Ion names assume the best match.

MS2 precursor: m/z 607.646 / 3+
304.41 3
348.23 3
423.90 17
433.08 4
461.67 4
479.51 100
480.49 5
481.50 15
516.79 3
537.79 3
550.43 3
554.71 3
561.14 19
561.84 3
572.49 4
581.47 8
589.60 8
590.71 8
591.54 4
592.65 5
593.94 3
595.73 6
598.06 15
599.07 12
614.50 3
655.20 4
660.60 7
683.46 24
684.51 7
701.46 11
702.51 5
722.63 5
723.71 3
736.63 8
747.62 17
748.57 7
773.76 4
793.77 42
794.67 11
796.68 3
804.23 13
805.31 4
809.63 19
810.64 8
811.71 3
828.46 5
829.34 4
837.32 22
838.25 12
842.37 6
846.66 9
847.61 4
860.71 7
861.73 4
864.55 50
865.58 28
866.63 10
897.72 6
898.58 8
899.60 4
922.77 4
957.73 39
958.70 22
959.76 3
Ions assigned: 423.90 = b7-H2O++; 479.51 = y8++; 481.50 = b8++; 561.14 = y9++; 581.47 = b10++; 614.50 = b5; 660.60 = y5; 683.46 = b6-H2O; 684.51 = b6-H2O 13C; 701.46 = b6; 702.51 = b6 13C; 747.62 = y6; 748.57 = y6 13C; 860.71 = y7; 861.73 = y7 13C; 864.55 = b7; 865.58 = b7 13C; 957.73 = y8; 958.70 = y8 13C
Sequence: HSEFISYPISVWVEK
Conf.: confident
Matched intensity: 55%
Backbone bonds with an ion: 6 of 14
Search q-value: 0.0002
Precursor neutral mass: 1819.916 Da

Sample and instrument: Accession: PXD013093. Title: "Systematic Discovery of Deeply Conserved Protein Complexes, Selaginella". The specimen is from Selaginella moellendorffii. Experimental condition: run type: fraction series; material: green tissue; extract: native protein extract, size exclusion chromatography; fraction: SEC fraction 05. Proteolysis was carried out with trypsin. Note that the instrument was Orbitrap Fusion Lumos. Low-resolution MS/MS; allow 0.5 m/z on fragment masses.